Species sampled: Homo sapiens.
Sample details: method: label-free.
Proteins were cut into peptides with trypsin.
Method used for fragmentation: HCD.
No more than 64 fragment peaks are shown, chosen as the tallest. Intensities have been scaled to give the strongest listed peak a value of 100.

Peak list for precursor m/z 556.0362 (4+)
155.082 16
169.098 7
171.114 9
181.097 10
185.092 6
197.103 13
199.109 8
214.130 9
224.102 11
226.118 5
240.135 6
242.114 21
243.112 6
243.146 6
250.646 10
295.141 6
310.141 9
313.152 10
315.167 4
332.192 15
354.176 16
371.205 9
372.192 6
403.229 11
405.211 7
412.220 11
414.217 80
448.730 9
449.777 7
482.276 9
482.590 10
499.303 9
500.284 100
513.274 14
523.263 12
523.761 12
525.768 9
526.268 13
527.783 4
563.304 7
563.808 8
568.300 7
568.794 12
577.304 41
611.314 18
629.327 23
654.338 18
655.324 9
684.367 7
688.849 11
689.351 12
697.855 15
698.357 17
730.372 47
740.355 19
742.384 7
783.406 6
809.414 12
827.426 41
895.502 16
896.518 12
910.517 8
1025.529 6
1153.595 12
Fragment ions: 332.192 (y3) | 403.229 (y4) | 500.284 (y5) | 250.646 (y5(2+)) | 629.327 (y6) | 315.167 (y6(2+)) | 730.372 (y7) | 827.426 (y8) | 414.217 (y8(2+)) | 698.357 (y21(3+)) | 243.146 (b2) | 371.205 (b3) | 499.303 (b4) | 910.517 (b8) | 1025.529 (b9) | 513.274 (b9(2+)) | 1153.595 (b11) | 577.304 (b11(2+)) | 654.338 (b13(2+)) | 697.855 (b14(2+)) | 611.314 (y6-H2O) | 809.414 (y8-H2O) | 405.211 (y8-H2O(2+)) | 448.730 (y9-H2O(2+)) | 525.768 (y11-H2O(2+)) | 226.118 (b2-NH3) | 354.176 (b3-NH3) | 482.276 (b4-NH3) | 568.300 (b11-H2O(2+)) | 568.794 (b11-NH3(2+)) | 688.849 (b14-H2O(2+)) | 689.351 (b14-NH3(2+)) | 155.082 (int(PG)) | 169.098 (int(AP)) | 171.114 (int(PT-CO)) | 181.097 (int(PT-H2O)) | 185.092 (int(PS)) | 199.109 (int(PT)) | 224.102 (int(PGS-H2O)) | 242.114 (int(PGS)) | 243.112 (int(NQ)) | 295.141 (int(PSQ-H2O)) | 313.152 (int(PSQ)) | 412.220 (int(PSQV))
Best match: KNQKPSQVN(deam)GAPGSPTEPAGQK - 95%
Elemental formula: C93H153N29O34
Calculated monoisotopic mass: 2220.1135 Da
Source protein: Myb-binding protein 1A (MYBBP1A, Q9BQG0)
Order not shown by the fragments: P5-V8, G10-A11, P12-G13, G20-K22